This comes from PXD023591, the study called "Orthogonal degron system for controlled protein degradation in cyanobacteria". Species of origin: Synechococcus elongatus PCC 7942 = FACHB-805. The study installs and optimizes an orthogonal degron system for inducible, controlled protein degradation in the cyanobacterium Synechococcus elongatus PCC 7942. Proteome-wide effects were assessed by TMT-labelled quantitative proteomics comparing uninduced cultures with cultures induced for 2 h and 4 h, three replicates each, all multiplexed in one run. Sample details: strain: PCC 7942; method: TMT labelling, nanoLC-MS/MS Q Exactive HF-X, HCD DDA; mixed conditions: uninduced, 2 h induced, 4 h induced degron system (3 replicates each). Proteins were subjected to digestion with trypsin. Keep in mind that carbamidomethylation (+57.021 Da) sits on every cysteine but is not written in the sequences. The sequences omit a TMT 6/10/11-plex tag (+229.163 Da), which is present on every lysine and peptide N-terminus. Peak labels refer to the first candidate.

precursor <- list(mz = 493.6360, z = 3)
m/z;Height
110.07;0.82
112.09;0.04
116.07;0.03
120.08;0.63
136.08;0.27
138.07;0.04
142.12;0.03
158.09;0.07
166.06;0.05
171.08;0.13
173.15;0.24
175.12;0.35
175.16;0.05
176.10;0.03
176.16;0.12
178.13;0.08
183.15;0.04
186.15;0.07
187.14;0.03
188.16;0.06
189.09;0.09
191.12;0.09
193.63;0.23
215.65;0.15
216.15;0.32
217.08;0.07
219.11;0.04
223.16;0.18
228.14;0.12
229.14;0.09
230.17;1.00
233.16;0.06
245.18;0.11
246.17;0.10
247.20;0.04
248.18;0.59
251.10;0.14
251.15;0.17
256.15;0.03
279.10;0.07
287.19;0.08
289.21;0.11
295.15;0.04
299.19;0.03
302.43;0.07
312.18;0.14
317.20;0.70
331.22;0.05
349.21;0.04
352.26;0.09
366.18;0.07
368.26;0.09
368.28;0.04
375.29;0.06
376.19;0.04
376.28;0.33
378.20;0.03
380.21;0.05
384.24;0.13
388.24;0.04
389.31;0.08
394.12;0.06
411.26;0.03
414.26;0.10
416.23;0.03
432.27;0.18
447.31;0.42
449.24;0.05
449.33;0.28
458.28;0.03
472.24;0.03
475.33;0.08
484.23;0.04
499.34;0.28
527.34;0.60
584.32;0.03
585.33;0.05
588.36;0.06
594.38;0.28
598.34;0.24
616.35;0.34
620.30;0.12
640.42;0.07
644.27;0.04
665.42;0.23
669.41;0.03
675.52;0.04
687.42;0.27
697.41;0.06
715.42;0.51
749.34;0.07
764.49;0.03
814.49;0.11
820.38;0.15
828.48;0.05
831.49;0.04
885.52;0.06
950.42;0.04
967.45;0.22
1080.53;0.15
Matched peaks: 376.28 -> y1, 447.31 -> y2, 594.38 -> y3, 665.42 -> y4, 764.49 -> y5, 331.22 -> b1, 432.27 -> b2, 616.35 -> b4, 715.42 -> b5, 814.49 -> b6, 885.52 -> b7, 215.65 -> y2-NH3^2, 414.26 -> b2-H2O, 598.34 -> b4-H2O, 697.41 -> b5-H2O, 588.36 -> a4, 687.42 -> a5, 120.08 -> imm. F, 230.17 -> tag ion
Rank 1: TTPSVVAFAK, secure, 99%
Mods: only the fixed ones | Theoretical neutral mass: 1477.8910 Da | Share of listed intensity explained: 34% | Bonds covered: 8 of 9 | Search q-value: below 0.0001 | Residues the ladder does not order: P3-S4
Looks chimeric with: SPLLTDYDIHLFAEGNHHR, 5+, precursor 493.66. Ions: 175.12 -> y1, 312.18 -> y2, 449.24 -> y3, 527.34 -> b3, 620.30 -> y5, 640.42 -> b4, 749.34 -> y6, 820.38 -> y7, 967.45 -> y8, 1080.53 -> y9